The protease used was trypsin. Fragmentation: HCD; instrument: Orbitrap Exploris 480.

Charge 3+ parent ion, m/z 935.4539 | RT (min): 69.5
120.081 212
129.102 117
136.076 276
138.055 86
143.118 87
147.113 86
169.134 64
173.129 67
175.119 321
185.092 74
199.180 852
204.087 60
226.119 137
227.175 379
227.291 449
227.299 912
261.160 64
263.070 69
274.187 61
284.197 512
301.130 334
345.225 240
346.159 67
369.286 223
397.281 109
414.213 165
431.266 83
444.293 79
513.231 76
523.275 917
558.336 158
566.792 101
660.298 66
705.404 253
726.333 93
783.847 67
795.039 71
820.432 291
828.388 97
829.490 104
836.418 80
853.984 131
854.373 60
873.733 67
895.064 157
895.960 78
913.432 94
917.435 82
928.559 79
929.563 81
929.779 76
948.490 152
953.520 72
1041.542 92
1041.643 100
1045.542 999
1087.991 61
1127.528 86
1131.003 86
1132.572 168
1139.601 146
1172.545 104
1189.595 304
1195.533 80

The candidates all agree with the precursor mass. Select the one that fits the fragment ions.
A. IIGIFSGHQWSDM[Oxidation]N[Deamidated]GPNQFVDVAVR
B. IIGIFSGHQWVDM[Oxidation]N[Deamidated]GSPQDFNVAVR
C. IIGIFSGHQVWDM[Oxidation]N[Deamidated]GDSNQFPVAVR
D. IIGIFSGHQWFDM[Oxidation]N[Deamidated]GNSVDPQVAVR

Choose B, IIGIFSGHQWVDM[Oxidation]N[Deamidated]GSPQDFNVAVR. Matched fragment ions of the b and y series: 10 for A, 21 for B, 14 for C and 10 for D.

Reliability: 0.98
Ions assigned:
175.119 → y1
274.187 → y2
345.225 → y3
444.293 → y4
558.336 → y5
705.404 → y6
820.432 → y7
948.490 → y8
1045.542 → y9
523.275 → y9^2
1132.572 → y10
566.792 → y10^2
1189.595 → y11
726.333 → y13^2
783.847 → y14^2
1131.003 → y20^2
227.175 → b2
284.197 → b3
397.281 → b4
953.520 → b9
1139.601 → b10
1195.533 → y21-H2O^2
828.388 → b15-NH3^2
199.180 → a2
369.286 → a4
929.779 → precursor-NH3^3
185.092 → internal SP
226.119 → internal PQ
261.160 → internal IF
263.070 → internal DM[Oxidation]
414.213 → internal QWV
431.266 → internal IGIF
120.081 → Imm-F